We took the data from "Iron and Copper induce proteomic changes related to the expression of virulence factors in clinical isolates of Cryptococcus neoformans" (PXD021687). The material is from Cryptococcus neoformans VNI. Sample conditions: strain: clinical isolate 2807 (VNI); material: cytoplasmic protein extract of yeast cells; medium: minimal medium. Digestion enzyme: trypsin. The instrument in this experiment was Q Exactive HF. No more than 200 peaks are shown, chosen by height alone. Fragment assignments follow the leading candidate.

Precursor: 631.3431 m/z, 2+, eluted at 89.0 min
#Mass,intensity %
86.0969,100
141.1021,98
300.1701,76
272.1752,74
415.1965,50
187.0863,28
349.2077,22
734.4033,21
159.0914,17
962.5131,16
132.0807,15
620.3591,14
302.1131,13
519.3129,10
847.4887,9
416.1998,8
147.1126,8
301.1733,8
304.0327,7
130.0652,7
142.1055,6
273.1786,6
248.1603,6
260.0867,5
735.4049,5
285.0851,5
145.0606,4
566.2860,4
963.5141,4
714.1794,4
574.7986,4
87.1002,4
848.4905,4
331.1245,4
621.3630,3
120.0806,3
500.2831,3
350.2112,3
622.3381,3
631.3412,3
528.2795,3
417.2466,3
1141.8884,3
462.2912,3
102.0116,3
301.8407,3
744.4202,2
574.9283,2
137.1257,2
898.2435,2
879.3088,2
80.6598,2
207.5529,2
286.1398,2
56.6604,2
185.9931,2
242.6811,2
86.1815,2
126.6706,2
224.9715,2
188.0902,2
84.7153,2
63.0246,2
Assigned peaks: 147.1126 [y1]; 248.1603 [y2]; 349.2077 [y3]; 462.2912 [y4]; 519.3129 [y5]; 620.3591 [y6]; 734.4033 [y7]; 847.4887 [y8]; 962.5131 [y9]; 574.7986 [y10++]; 300.1701 [b2]; 415.1965 [b3]; 528.2795 [b4]; 566.2860 [y10-NH3++]; 272.1752 [a2]; 500.2831 [a4]; 622.3381 [parent-H2O++]; 631.3412 [parent++]; 302.1131 [internal WD]; 86.0969 [Imm-L/I]; 159.0914 [Imm-W]; 87.1002 [Imm-L/I M+1]; 273.1786 [a2 M+1]; 301.1733 [b2 M+1]; 350.2112 [y3 M+1]; 416.1998 [b3 M+1]; 621.3630 [y6 M+1]; 735.4049 [y7 M+1]; 848.4905 [y8 M+1]; 963.5141 [y9 M+1]
Best hit: LWDLNTGLTTK (confidence 0.99)
Formula: C57H92N14O18 | Share of listed intensity explained: 68% | Bonds covered: 10 of 10 | From protein: Guanine nucleotide-binding protein subunit beta-like protein (CNAG_05465, J9W3X8) | Position in protein: 89-99 | Protein's organism: Cryptococcus neoformans | Neutral mass: 1260.672 Da | Residues whose order the peaks leave open: none